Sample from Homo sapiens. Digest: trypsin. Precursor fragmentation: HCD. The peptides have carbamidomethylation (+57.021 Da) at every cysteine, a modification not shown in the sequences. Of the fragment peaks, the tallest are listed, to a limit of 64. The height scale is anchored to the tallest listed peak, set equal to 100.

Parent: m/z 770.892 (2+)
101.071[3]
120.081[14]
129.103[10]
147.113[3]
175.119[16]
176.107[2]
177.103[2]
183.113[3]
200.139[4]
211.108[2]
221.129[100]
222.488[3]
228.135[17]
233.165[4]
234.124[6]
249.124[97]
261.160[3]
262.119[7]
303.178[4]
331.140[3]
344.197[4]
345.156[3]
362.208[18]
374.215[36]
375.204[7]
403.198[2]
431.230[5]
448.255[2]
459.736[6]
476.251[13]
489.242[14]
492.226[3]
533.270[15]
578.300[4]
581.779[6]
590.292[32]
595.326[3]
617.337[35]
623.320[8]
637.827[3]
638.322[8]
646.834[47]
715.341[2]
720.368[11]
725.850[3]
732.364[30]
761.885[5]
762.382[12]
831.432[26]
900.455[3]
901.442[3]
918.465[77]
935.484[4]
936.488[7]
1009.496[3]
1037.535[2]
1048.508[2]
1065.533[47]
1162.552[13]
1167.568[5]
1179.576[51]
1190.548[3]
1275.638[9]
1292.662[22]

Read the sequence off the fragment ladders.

Given a precursor m/z of 770.892 and a charge of 2+, the neutral mass equals 1539.769 Da.

y series, C-terminal end first, starting from the mass of water plus a proton (19.018):
y1 175.119: +156.101 = R
y2 303.178: +128.059 = Q
y3 374.215: +71.037 = A
y4 489.242: +115.027 = D
y5 617.337: +128.095 = K
y6 732.364: +115.027 = D
y7 831.432: +99.068 = V
y8 918.465: +87.033 = S
y9 1065.533: +147.068 = F
y10 1179.576: +114.043 = N
y11 1292.662: +113.086 = L/I
Spacing between the final y ion and MH+: 248.11 = perhaps F + T (order unknown)

b series read N-terminus first; origin at a proton (1.007):
b2 249.124: +248.117 = perhaps F + T (order unknown)
b3 362.208: +113.084 = L/I
b4 476.251: +114.043 = N
b5 623.320: +147.069 = F
b ion 1167.568: +544.248 = an unread stretch
Step from the final b ion to the whole peptide (MH+ - H2O): 355.20 = an unread stretch

Combined: [gap 248.117]LNFSVDKDAQR. These steps give only the mass of each gap. Read L as L or I.

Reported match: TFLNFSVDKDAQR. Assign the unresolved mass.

TF weighs 248.116, for the gap of 248.117.
Whole peptide: calculated 1539.768 Da, measured 1539.769.

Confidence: firm, 99%
Peak labels: 221.129 (a2); 249.124 (b2); 918.465 (y8); 1179.576 (y10); 1065.533 (y9); 646.834 (y11²⁺); 374.215 (y3); 617.337 (y5); 590.292 (y10²⁺); 732.364 (y6); 831.432 (y7); 1292.662 (y11); 362.208 (b3); 228.135 (int LN); 175.119 (y1); 533.270 (y9²⁺); 120.081 (imm(F)); 489.242 (y4); 1162.552 (y10-NH3); 476.251 (b4); 762.382 (prec-NH3²⁺); 720.368 (y12²⁺); 1275.638 (y11-NH3); 623.320 (b5); 638.322 (y11-NH3²⁺); 262.119 (int NF); 375.204 (int FLN); 459.736 (y8²⁺); 581.779 (y10-NH3²⁺); 234.124 (int NF-CO); 761.885 (prec-H2O²⁺); 1167.568 (b10); 344.197 (b3-H2O); 303.178 (y2); 200.139 (int LN-CO); 233.165 (int FL-CO); 261.160 (int FL); 901.442 (y8-NH3); 900.455 (y8-H2O); 595.326 (a5); 637.827 (y11-H2O²⁺); 101.071 (imm(Q)); 1048.508 (y9-NH3); 715.341 (y6-NH3); 448.255 (a4)